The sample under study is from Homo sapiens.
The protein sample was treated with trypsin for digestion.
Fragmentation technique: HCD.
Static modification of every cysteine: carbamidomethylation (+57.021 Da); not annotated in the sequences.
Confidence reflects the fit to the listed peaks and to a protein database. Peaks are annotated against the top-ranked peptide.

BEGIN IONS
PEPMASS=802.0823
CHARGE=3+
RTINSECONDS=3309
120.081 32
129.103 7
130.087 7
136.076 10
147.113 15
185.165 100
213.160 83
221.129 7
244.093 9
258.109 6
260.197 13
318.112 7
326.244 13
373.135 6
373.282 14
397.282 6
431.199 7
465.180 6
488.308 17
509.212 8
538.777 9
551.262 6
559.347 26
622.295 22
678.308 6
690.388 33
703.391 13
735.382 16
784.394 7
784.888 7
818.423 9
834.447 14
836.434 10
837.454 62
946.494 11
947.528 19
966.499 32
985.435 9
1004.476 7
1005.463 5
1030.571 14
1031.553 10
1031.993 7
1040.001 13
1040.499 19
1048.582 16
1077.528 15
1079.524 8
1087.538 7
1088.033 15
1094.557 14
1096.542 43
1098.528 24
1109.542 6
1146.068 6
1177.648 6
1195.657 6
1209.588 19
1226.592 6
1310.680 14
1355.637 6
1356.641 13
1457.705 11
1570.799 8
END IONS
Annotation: 147.11 = y1, 260.20 = y2, 373.28 = y3, 488.31 = y4, 559.35 = y5, 690.39 = y6, 837.45 = y7, 966.50 = y8, 1094.56 = y9, 1209.59 = y10, 1356.64 = y11, 1457.71 = y12, 1570.80 = y13, 1004.48 = y17++, 1040.00 = y18++, 1096.54 = y19++, 1146.07 = y20++, 213.16 = b2, 326.24 = b3, 397.28 = b4, 834.45 = b8, 947.53 = b9, 1048.58 = b10, 1195.66 = b11, 1310.68 = b12, 784.39 = b14++, 129.10 = y1-H2O, 130.09 = y1-NH3, 1077.53 = y9-NH3, 538.78 = y9-H2O++, 1087.54 = y19-H2O++, 1088.03 = y19-NH3++, 1030.57 = b10-H2O, 1031.55 = b10-NH3, 1177.65 = b11-H2O, 185.17 = a2, 244.09 = internal DQ, 258.11 = internal QE, 318.11 = internal MAD, 373.14 = internal DQE, 431.20 = internal MADL, 465.18 = internal FMAD, 120.08 = imm. F, 1040.50 = y18++ M+1
Peptide: IVIAGNHELTFDQEFMADLIK - 99%
Modified residues: none | Formula: C109H170N26O33S | Monoisotopic mass: 2403.2144 Da | Intensity explained: 80% | Bonds covered: 17 of 20 | Source protein: Metallophosphoesterase domain-containing protein 1 (MPPED1, O15442) | Taxon: Homo sapiens | Neutral mass: 2403.225 Da | Residues the ladder does not order: G5-E8